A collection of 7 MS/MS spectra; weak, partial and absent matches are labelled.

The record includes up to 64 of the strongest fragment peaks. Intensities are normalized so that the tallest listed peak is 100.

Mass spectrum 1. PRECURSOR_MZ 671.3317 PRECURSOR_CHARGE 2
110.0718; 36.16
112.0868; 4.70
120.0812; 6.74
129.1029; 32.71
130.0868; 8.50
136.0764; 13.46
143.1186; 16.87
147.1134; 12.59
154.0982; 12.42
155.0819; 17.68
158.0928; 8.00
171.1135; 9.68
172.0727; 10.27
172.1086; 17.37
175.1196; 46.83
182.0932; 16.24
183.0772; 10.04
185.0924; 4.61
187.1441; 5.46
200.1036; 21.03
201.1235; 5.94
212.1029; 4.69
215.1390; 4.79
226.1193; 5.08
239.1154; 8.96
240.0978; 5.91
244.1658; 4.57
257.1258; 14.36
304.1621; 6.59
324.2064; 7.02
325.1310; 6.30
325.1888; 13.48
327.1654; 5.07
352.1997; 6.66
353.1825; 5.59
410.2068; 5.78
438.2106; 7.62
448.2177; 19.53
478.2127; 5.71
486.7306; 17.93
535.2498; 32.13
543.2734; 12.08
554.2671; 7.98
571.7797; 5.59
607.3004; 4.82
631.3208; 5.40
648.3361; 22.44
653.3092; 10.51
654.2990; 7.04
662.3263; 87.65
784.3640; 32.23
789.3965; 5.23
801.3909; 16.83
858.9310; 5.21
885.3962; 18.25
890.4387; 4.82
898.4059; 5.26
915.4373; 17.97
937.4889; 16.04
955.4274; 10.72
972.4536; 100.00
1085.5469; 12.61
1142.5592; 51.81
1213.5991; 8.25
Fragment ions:
| m/z | ion |
|---|---|
| 175.1196 | y1 |
| 304.1621 | y2 |
| 448.2177 | y4 |
| 535.2498 | y5 |
| 648.3361 | y6 |
| 801.3909 | y7 |
| 915.4373 | y8 |
| 972.4536 | y9 |
| 486.7306 | y9^2 |
| 1085.5469 | y10 |
| 543.2734 | y10^2 |
| 1142.5592 | y11 |
| 571.7797 | y11^2 |
| 1213.5991 | y12 |
| 607.3004 | y12^2 |
| 200.1036 | b2 |
| 257.1258 | b3 |
| 158.0928 | y1-NH3 |
| 784.3640 | y7-NH3 |
| 898.4059 | y8-NH3 |
| 955.4274 | y9-NH3 |
| 478.2127 | y9-NH3^2 |
| 182.0932 | b2-H2O |
| 183.0772 | b2-NH3 |
| 239.1154 | b3-H2O |
| 240.0978 | b3-NH3 |
| 352.1997 | b4-H2O |
| 353.1825 | b4-NH3 |
| 410.2068 | b5-NH3 |
| 789.3965 | b8-H2O |
| 172.1086 | a2 |
| 662.3263 | p-H2O^2 |
| 143.1186 | internal-GL-CO |
| 171.1135 | internal-GL |
| 172.0727 | internal-GN |
| 201.1235 | internal-LS |
| 438.2106 | internal-LGNH(+15.99) |
| 110.0718 | immonium H |
| 112.0868 | immonium R-NH3 |
Best hit: QAGLGNH(+15.99)LSGSER
Confidence: probable, 90%
Species: Homo sapiens

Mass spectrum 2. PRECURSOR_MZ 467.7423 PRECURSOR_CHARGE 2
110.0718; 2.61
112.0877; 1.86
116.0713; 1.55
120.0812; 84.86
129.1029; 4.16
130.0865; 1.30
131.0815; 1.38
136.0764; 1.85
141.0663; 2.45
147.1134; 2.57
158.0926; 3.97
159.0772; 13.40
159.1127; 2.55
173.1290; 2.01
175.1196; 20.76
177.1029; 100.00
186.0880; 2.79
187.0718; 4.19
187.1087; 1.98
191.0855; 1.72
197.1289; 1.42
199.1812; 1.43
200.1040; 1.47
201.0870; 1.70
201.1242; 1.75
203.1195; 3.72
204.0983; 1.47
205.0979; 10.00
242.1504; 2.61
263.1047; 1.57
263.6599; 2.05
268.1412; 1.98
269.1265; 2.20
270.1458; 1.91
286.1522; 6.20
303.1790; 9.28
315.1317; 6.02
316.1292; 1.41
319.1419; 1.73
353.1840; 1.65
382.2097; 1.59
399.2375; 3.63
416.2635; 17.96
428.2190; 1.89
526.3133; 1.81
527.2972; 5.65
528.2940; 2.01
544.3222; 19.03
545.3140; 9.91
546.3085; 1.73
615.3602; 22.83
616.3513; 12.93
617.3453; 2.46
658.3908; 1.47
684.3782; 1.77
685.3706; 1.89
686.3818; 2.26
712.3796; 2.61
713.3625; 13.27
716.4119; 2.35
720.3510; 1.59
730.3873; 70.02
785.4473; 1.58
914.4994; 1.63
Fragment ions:
| m/z | ion |
|---|---|
| 175.1196 | y1 |
| 303.1790 | y2 |
| 416.2635 | y3 |
| 544.3222 | y4 |
| 615.3602 | y5 |
| 730.3873 | y6 |
| 205.0979 | b2 |
| 158.0926 | y1-NH3 |
| 286.1522 | y2-NH3 |
| 399.2375 | y3-NH3 |
| 526.3133 | y4-H2O |
| 527.2972 | y4-NH3 |
| 713.3625 | y6-NH3 |
| 177.1029 | a2 |
| 159.0772 | internal-N(+0.98)A-CO |
| 187.0718 | internal-N(+0.98)A |
| 200.1040 | internal-AQ |
| 242.1504 | internal-QL |
| 263.1047 | internal-FN(+0.98) |
| 315.1317 | internal-N(+0.98)AQ |
| 428.2190 | internal-N(+0.98)AQL |
| 112.0877 | immonium R-NH3 |
| 120.0812 | immonium F |
Best hit: GFN(+0.98)AQLQR
Confidence: probable, 90%
Species: Homo sapiens

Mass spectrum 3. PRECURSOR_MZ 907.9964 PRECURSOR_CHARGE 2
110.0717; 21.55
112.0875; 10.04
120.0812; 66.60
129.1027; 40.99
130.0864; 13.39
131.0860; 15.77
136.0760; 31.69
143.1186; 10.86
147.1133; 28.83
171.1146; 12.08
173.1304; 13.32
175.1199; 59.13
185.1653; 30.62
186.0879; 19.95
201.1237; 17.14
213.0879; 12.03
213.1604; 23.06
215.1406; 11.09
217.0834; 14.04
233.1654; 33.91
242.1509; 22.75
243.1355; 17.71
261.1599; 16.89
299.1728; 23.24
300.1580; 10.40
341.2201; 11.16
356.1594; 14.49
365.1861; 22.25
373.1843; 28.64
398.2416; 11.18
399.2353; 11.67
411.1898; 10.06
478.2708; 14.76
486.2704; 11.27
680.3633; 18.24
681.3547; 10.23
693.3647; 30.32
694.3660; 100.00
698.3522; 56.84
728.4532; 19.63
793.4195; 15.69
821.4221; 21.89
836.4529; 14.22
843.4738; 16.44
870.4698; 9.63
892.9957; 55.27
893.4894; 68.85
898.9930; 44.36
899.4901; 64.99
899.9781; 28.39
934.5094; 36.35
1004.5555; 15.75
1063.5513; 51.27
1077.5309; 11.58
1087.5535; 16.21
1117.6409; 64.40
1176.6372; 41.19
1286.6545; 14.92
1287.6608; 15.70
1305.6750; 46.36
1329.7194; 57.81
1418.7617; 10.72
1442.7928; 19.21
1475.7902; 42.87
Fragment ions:
| m/z | ion |
|---|---|
| 175.1199 | y1 |
| 728.4532 | y7 |
| 1004.5555 | y9 |
| 1117.6409 | y10 |
| 1329.7194 | y12 |
| 1442.7928 | y13 |
| 843.4738 | y15^2 |
| 217.0834 | b2 |
| 373.1843 | b3 |
| 486.2704 | b4 |
| 698.3522 | b6 |
| 1087.5535 | b9 |
| 1286.6545 | b11 |
| 399.2353 | y4-NH3 |
| 356.1594 | b3-NH3 |
| 793.4195 | b7-H2O |
| 898.9930 | p-H2O^2 |
| 899.4901 | p-NH3^2 |
| 242.1509 | internal-IAG |
| 112.0875 | immonium R-NH3 |
| 120.0812 | immonium F |
| 1287.6608 | b11 isotope |
Best hit: (+42.01)-SSRLPDIFEAQIAGLR
Confidence: probable, 90%
Species: Homo sapiens

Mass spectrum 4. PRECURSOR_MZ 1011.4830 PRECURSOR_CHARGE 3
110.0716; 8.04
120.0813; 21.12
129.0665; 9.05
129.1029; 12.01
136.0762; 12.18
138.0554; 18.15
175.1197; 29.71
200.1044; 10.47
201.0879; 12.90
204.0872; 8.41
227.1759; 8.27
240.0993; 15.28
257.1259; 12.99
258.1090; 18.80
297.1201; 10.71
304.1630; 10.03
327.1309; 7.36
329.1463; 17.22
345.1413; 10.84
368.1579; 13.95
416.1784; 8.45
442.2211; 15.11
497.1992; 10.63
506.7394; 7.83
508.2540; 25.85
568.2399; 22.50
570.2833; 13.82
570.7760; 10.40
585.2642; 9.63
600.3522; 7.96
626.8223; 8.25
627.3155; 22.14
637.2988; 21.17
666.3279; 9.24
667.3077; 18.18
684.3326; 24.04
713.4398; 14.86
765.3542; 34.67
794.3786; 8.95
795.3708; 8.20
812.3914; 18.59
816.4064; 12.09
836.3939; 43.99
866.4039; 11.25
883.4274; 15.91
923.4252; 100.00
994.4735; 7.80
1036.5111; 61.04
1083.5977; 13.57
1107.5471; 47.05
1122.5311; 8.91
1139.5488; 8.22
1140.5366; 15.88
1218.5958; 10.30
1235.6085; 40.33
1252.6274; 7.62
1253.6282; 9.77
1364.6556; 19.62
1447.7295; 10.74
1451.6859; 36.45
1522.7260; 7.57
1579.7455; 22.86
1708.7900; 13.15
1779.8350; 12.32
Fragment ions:
| m/z | ion |
|---|---|
| 175.1197 | y1 |
| 304.1630 | y2 |
| 508.2540 | y4 |
| 637.2988 | y5 |
| 765.3542 | y6 |
| 836.3939 | y7 |
| 923.4252 | y8 |
| 1036.5111 | y9 |
| 1107.5471 | y10 |
| 1235.6085 | y11 |
| 1364.6556 | y12 |
| 1451.6859 | y13 |
| 1522.7260 | y14 |
| 1579.7455 | y15 |
| 1708.7900 | y16 |
| 1779.8350 | y17 |
| 257.1259 | b2 |
| 585.2642 | b6 |
| 684.3326 | b7 |
| 812.3914 | b8 |
| 883.4274 | b9 |
| 1139.5488 | b11 |
| 1252.6274 | b12 |
| 1218.5958 | y11-NH3 |
| 240.0993 | b2-NH3 |
| 297.1201 | b3-NH3 |
| 368.1579 | b4-NH3 |
| 497.1992 | b5-NH3 |
| 568.2399 | b6-NH3 |
| 666.3279 | b7-H2O |
| 667.3077 | b7-NH3 |
| 794.3786 | b8-H2O |
| 795.3708 | b8-NH3 |
| 866.4039 | b9-NH3 |
| 994.4735 | b10-NH3 |
| 1122.5311 | b11-NH3 |
| 129.0665 | internal-GA |
| 200.1044 | internal-QA |
| 201.0879 | internal-AE |
| 258.1090 | internal-EQ |
| 327.1309 | internal-SEQ-H2O |
| 329.1463 | internal-EQA |
| 345.1413 | internal-SEQ |
| 416.1784 | internal-ASEQ |
| 120.0813 | immonium F |
| 1253.6282 | b12 isotope |
Best hit: QQGAEAVQAQQLAEGASEQALSAQEGFER at M+1
Confidence: uncertain, 50%
Could also be: QQGAEAVQAQ(+0.98)QLAEGASEQALSAQEGFER (outside chance, 30%); QQGAEAVQAQQ(+0.98)LAEGASEQALSAQEGFER (outside chance, 10%)
Species: Homo sapiens

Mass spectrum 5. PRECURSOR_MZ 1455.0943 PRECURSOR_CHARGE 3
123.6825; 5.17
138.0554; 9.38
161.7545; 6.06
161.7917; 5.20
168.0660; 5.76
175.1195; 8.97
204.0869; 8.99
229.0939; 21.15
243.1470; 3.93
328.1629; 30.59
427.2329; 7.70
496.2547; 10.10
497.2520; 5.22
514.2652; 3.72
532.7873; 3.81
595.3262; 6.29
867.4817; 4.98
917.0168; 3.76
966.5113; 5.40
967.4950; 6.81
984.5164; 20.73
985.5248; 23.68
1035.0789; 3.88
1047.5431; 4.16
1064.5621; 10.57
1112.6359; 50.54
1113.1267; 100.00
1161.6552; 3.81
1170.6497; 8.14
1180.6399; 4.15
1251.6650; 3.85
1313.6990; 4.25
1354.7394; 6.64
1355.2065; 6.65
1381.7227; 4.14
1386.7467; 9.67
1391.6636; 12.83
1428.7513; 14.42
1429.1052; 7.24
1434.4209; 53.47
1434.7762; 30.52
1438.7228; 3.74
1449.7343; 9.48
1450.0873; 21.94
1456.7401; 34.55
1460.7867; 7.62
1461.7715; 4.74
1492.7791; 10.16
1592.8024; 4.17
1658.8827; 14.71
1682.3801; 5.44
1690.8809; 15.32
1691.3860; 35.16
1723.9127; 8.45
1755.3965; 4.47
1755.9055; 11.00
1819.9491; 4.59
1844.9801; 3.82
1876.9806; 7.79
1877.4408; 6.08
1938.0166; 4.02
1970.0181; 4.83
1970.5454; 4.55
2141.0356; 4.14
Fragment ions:
| m/z | ion |
|---|---|
| 175.1195 | y1 |
| 967.4950 | y8 |
| 1064.5621 | y9 |
| 532.7873 | y9^2 |
| 867.4817 | y15^2 |
| 917.0168 | y16^2 |
| 985.5248 | y17^2 |
| 1035.0789 | y18^2 |
| 1113.1267 | y20^2 |
| 229.0939 | b2 |
| 328.1629 | b3 |
| 427.2329 | b4 |
| 514.2652 | b5 |
| 984.5164 | b9 |
| 1180.6399 | b11 |
| 1251.6650 | b12 |
| 1592.8024 | b15 |
| 1047.5431 | y9-NH3 |
| 1386.7467 | y12-H2O |
| 1434.7762 | y26-H2O^2 |
| 496.2547 | b5-H2O |
| 595.3262 | b6-H2O |
| 966.5113 | b9-H2O |
Best hit: NNVVSVNKEPVAEPDIM(+15.99)ATNGVVHVITN(+0.98)VLQPPANRPQER
Confidence: uncertain, 50%
Could also be: NNVVSVNKEPVAEPDIM(+15.99)ATNGVVHVITNVLQ(+0.98)PPANRPQER (outside chance, 20%); NNVVSVNKEPVAEPDIM(+15.99)ATN(+0.98)GVVHVITNVLQPPANRPQER (outside chance, 15%)
Localization is not certain.

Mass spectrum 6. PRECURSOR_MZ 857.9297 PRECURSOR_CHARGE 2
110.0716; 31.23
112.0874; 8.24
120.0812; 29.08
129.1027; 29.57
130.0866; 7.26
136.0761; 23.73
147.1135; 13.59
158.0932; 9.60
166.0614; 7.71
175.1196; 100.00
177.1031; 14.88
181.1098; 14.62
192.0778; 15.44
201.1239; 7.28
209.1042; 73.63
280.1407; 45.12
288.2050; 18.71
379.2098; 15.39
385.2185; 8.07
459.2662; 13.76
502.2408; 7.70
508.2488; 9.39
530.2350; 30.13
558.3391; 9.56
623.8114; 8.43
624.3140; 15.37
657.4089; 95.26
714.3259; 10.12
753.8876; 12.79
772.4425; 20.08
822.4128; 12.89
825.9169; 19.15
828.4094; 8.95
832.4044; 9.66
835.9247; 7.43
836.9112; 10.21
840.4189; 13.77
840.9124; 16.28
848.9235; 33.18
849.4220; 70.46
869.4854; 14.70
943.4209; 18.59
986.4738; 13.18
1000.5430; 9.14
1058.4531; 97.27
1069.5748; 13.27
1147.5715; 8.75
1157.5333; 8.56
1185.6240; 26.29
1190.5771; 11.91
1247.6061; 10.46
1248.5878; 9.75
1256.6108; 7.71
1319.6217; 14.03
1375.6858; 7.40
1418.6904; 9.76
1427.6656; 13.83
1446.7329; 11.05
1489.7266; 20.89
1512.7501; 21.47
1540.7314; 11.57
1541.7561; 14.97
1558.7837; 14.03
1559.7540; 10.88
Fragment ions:
| m/z | ion |
|---|---|
| 175.1196 | y1 |
| 288.2050 | y2 |
| 459.2662 | y4 |
| 558.3391 | y5 |
| 657.4089 | y6 |
| 772.4425 | y7 |
| 1000.5430 | y9 |
| 1185.6240 | y11 |
| 753.8876 | y14^2 |
| 822.4128 | y15^2 |
| 209.1042 | b2 |
| 280.1407 | b3 |
| 379.2098 | b4 |
| 530.2350 | b5 |
| 943.4209 | b9 |
| 1058.4531 | b10 |
| 1157.5333 | b11 |
| 1256.6108 | b12 |
| 1427.6656 | b14 |
| 714.3259 | b14^2 |
| 1540.7314 | b15 |
| 158.0932 | y1-NH3 |
| 385.2185 | y3-NH3 |
| 1319.6217 | y12-NH3 |
| 1418.6904 | y13-NH3 |
| 1489.7266 | y14-NH3 |
| 181.1098 | a2 |
| 502.2408 | a5 |
| 1512.7501 | a15 |
| 848.9235 | p-H2O^2 |
| 849.4220 | p-NH3^2 |
| 110.0716 | immonium H |
| 112.0874 | immonium R-NH3 |
Best hit: AHAVEGQVEDVVGNLR + a sodium ion in place of a proton (+21.982 Da) (site open)
Confidence: probable, 90%
Species: Homo sapiens

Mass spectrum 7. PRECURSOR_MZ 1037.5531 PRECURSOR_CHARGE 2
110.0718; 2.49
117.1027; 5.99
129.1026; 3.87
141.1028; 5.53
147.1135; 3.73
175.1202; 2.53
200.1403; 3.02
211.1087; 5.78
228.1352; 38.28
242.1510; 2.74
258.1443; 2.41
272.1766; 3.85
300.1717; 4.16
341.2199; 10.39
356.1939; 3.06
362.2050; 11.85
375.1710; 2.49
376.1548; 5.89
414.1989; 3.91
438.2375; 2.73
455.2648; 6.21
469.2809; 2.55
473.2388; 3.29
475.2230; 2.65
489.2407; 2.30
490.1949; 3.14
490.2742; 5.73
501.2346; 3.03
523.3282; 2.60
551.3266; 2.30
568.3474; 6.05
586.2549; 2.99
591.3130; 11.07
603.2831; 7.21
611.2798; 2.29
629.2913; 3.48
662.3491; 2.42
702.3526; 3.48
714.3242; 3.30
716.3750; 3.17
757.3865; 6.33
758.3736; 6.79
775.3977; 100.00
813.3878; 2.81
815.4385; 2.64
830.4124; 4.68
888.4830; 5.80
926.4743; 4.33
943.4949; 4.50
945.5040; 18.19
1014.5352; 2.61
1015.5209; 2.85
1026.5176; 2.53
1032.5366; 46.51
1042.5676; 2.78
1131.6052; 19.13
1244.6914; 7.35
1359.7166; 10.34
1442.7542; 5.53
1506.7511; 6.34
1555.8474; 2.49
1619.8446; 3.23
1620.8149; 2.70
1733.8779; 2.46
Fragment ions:
| m/z | ion |
|---|---|
| 147.1135 | y1 |
| 362.2050 | y3 |
| 591.3130 | y5 |
| 662.3491 | y6 |
| 775.3977 | y7 |
| 888.4830 | y8 |
| 945.5040 | y9 |
| 1032.5366 | y10 |
| 1131.6052 | y11 |
| 1244.6914 | y12 |
| 1359.7166 | y13 |
| 1506.7511 | y14 |
| 1619.8446 | y15 |
| 1733.8779 | y16 |
| 228.1352 | b2 |
| 341.2199 | b3 |
| 455.2648 | b4 |
| 568.3474 | b5 |
| 830.4124 | b7 |
| 943.4949 | b8 |
| 1042.5676 | b9 |
| 129.1026 | y1-H2O |
| 258.1443 | y2-NH3 |
| 473.2388 | y4-NH3 |
| 757.3865 | y7-H2O |
| 758.3736 | y7-NH3 |
| 1014.5352 | y10-H2O |
| 1442.7542 | y14-CH4SO |
| 1555.8474 | y15-CH4SO |
| 211.1087 | b2-NH3 |
| 438.2375 | b4-NH3 |
| 551.3266 | b5-NH3 |
| 813.3878 | b7-NH3 |
| 926.4743 | b8-NH3 |
| 200.1403 | a2 |
| 242.1510 | internal-QL |
| 356.1939 | internal-QLN |
| 375.1710 | internal-NLM(+15.99) |
| 376.1548 | internal-LM(+15.99)D |
| 414.1989 | internal-P(+15.99)ATQ |
| 469.2809 | internal-QLNL |
| 475.2230 | internal-M(+15.99)DLV |
| 489.2407 | internal-LM(+15.99)DL |
| 490.1949 | internal-NLM(+15.99)D |
| 501.2346 | internal-P(+15.99)ATQS |
| 629.2913 | internal-P(+15.99)ATQSQ |
Best hit: VQLNLM(+15.99)DLVSGIP(+15.99)ATQSQK
Confidence: probable, 90%
Species: Homo sapiens

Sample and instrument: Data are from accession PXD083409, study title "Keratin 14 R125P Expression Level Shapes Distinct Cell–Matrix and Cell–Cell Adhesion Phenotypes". This one is from Homo sapiens. Sample conditions: material: integrin adhesion complexes from keratinocytes; time: 72 h culture; extract: DTBP-crosslinked integrin adhesion complex isolation, in-gel trypsin digestion. Digestion: trypsin. Spectra were acquired on Q Exactive HF.